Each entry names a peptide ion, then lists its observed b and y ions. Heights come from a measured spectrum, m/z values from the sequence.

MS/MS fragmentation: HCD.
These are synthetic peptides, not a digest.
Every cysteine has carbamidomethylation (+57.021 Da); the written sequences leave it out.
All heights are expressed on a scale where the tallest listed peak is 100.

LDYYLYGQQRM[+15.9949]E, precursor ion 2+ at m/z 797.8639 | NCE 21
-----
    229.118 [6] <b2>
    295.096 [13] <y2>
    392.182 [34] <b3>
    451.197 [20] <y3>
    464.203 [1] <y7++>
    520.745 [4] <y8++>
    555.245 [43] <b4>
    579.255 [21] <y4>
    602.277 [10] <y9++>
    650.820 [4] <b10++>
    668.329 [42] <b5>
    683.808 [30] <y10++>
    707.314 [15] <y5>
    724.337 [14] <b11++>
    741.322 [2] <y11++>
    764.336 [100] <y6>
    831.392 [29] <b6>
    888.414 [5] <b7>
    927.399 [97] <y7>
    1016.472 [7] <b8>
    1040.483 [39] <y8>
    1144.531 [6] <b9>
    1203.546 [14] <y9>
    1300.632 [8] <b10>
    1366.610 [3] <y10>
    1481.637 [1] <y11>
-----

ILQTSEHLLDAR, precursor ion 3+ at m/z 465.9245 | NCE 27
-----
    175.119 [4] <y1>
    227.175 [26] <b2>
    246.156 [100] <y2>
    355.234 [3] <b3>
    361.183 [9] <y3>
    362.709 [10] <y6++>
    405.211 [1] <b7++>
    427.230 [3] <y7++>
    456.282 [1] <b4>
    461.753 [1] <b8++>
    470.746 [12] <y8++>
    474.267 [16] <y4>
    521.270 [45] <y9++>
    585.299 [49] <y10++>
    587.351 [18] <y5>
    641.841 [53] <y11++>
    724.410 [13] <y6>
    809.415 [3] <b7>
    853.453 [4] <y7>
    922.499 [1] <b8>
    940.485 [12] <y8>
    1041.532 [11] <y9>
-----

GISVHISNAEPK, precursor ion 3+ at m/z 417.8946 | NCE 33
-----
    147.113 [23] <y1>
    171.113 [19] <b2>
    187.108 [3] <y3++>
    244.166 [100] <y2>
    258.145 [1] <b3>
    347.698 [1] <b7++>
    373.208 [2] <y3>
    440.238 [2] <b9++>
    444.245 [2] <y4>
    448.235 [46] <y8++>
    497.769 [2] <y9++>
    541.285 [12] <y10++>
    558.288 [4] <y5>
    645.320 [33] <y6>
    758.404 [27] <y7>
    879.468 [1] <b9>
    895.463 [8] <y8>
-----

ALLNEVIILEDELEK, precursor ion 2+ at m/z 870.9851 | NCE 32
-----
    147.113 [25] <y1>
    185.128 [67] <b2>
    298.213 [31] <b3>
    518.282 [31] <y4>
    541.298 [33] <b5>
    633.309 [49] <y5>
    640.366 [47] <b6>
    762.352 [100] <y6>
    875.436 [59] <y7>
    988.520 [61] <y8>
    1101.604 [70] <y9>
    1200.672 [59] <y10>
    1329.715 [23] <y11>
    1443.758 [32] <y12>
-----

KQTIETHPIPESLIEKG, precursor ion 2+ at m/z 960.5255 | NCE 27
-----
    204.134 [45] <y2>
    257.161 [12] <b2>
    333.177 [43] <y3>
    446.261 [21] <y4>
    600.335 [15] <b5>
    681.357 [20] <b12++>
    701.383 [13] <b6>
    737.899 [46] <b13++>
    794.441 [58] <b14++>
    832.449 [63] <y15++>
    838.442 [81] <b7>
    858.962 [87] <b15++>
    872.472 [68] <y8>
    923.009 [100] <b16++>
    1048.579 [78] <b9>
    1082.609 [64] <y10>
    1449.758 [10] <y13>
-----

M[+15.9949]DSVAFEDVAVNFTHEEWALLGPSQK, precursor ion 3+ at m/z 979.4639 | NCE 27
-----
    263.070 [66] <b2>
    350.102 [29] <b3>
    449.170 [15] <b4>
    459.256 [12] <y4>
    516.278 [31] <y5>
    520.207 [18] <b5>
    629.362 [18] <y6>
    742.446 [14] <y7>
    878.936 [14] <y15++>
    963.989 [26] <y17++>
    999.562 [7] <y9>
    1013.523 [16] <y18++>
    1071.037 [24] <y19++>
    1128.605 [7] <y10>
    1135.558 [48] <y20++>
    1209.092 [74] <y21++>
    1244.611 [100] <y22++>
    1294.145 [25] <y23++>
    1337.661 [21] <y24++>
    1395.174 [10] <y25++>
    1756.865 [6] <y15>
-----

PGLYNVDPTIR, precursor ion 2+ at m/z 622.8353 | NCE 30
-----
    155.081 [58] <b2>
    175.119 [28] <y1>
    268.166 [54] <b3>
    288.203 [4] <y2>
    431.229 [13] <b4>
    486.303 [100] <y4>
    545.272 [9] <b5>
    601.330 [34] <y5>
    644.340 [11] <b6>
    700.399 [21] <y6>
    759.367 [22] <b7>
    814.442 [39] <y7>
    977.505 [32] <y8>
    1090.589 [9] <y9>
    1147.611 [24] <y10>
-----

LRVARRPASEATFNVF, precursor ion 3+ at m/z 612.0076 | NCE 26
-----
    166.086 [24] <y1>
    265.155 [10] <y2>
    270.192 [1] <b2>
    376.754 [1] <b6++>
    379.198 [1] <y3>
    568.836 [2] <b10++>
    604.355 [2] <b11++>
    654.878 [2] <b12++>
    728.413 [14] <b13++>
    782.915 [1] <y14++>
    785.434 [100] <b14++>
    834.968 [31] <b15++>
-----

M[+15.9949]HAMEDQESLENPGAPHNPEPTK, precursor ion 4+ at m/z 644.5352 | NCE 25
-----
    147.113 [15] <y1>
    244.093 [15] <b4++>
    345.213 [10] <y3>
    366.128 [10] <b6++>
    382.196 [7] <y11+++>
    430.157 [9] <b7++>
    460.235 [7] <y8++>
    487.179 [5] <b4>
    494.679 [15] <b8++>
    524.265 [12] <y10++>
    538.195 [11] <b9++>
    571.309 [8] <y5>
    572.791 [100] <y11++>
    629.812 [61] <y12++>
    694.334 [61] <y13++>
    731.249 [11] <b6>
    750.876 [24] <y14++>
    794.392 [40] <y15++>
    858.913 [26] <y16++>
    919.463 [21] <y8>
    988.350 [8] <b8>
    1075.382 [10] <b9>
    1144.575 [8] <y11>
-----

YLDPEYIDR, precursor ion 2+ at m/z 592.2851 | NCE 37
-----
    175.119 [29] <y1>
    277.155 [13] <b2>
    290.146 [5] <y2>
    392.182 [6] <b3>
    396.698 [10] <y6++>
    403.230 [6] <y3>
    454.211 [1] <y7++>
    566.293 [27] <y4>
    618.277 [3] <b5>
    695.336 [12] <y5>
    792.389 [100] <y6>
    907.416 [14] <y7>
    1020.500 [2] <y8>
-----

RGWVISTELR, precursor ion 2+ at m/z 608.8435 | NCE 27
-----
    175.119 [77] <y1>
    288.203 [76] <y2>
    605.325 [10] <y5>
    718.409 [15] <y6>
    929.484 [100] <b8>
    1042.568 [46] <b9>
    1060.579 [29] <y9>
-----

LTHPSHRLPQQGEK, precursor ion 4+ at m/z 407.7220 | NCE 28
-----
    147.113 [4] <y1>
    167.092 [5] <y3++>
    215.139 [4] <b2>
    333.177 [8] <y3>
    426.230 [12] <y11+++>
    461.235 [3] <y4>
    471.767 [3] <b8++>
    471.916 [21] <y12+++>
    505.599 [27] <y13+++>
    546.799 [7] <y9++>
    584.323 [4] <b10++>
    590.315 [8] <y10++>
    638.841 [100] <y11++>
-----

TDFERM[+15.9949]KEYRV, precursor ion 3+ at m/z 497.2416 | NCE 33
-----
    118.086 [8] <y1>
    217.082 [41] <b2>
    274.187 [12] <y2>
    437.251 [42] <y3>
    499.266 [14] <y7++>
    563.787 [22] <y8++>
    566.293 [32] <y4>
    637.322 [100] <y9++>
    686.819 [7] <b10++>
    694.388 [9] <y5>
    694.835 [60] <y10++>
    841.424 [7] <y6>
-----